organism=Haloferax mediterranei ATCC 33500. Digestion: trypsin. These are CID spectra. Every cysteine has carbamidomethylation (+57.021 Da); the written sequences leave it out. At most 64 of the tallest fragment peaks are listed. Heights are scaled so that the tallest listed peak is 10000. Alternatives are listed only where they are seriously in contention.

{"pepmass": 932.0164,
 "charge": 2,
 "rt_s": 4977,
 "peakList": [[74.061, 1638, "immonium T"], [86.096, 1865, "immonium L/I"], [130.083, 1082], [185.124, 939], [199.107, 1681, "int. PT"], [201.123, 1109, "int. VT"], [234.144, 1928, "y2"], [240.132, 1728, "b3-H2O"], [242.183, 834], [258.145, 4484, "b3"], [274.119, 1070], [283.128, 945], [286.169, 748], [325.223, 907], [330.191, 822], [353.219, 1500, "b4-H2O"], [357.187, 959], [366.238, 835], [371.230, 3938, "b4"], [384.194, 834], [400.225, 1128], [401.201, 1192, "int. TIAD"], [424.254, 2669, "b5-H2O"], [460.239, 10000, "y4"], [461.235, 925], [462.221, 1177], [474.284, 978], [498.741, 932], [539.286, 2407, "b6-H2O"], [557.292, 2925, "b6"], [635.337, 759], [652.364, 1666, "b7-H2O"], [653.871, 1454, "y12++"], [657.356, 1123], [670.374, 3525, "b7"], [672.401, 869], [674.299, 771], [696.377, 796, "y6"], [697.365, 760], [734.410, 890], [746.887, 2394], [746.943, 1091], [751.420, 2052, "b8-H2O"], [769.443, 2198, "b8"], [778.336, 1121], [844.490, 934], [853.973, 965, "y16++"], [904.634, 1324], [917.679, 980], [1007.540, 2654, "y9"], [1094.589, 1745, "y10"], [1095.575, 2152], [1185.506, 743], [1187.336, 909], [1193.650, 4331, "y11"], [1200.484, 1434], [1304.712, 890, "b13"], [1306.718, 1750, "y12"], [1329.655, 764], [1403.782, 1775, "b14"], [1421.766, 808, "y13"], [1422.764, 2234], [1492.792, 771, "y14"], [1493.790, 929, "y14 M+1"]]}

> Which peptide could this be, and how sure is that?
GVTIADIVSPTLHVPESK, probability 99%

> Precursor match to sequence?
theoretical_mz=932.0147; error=+1.8 ppm.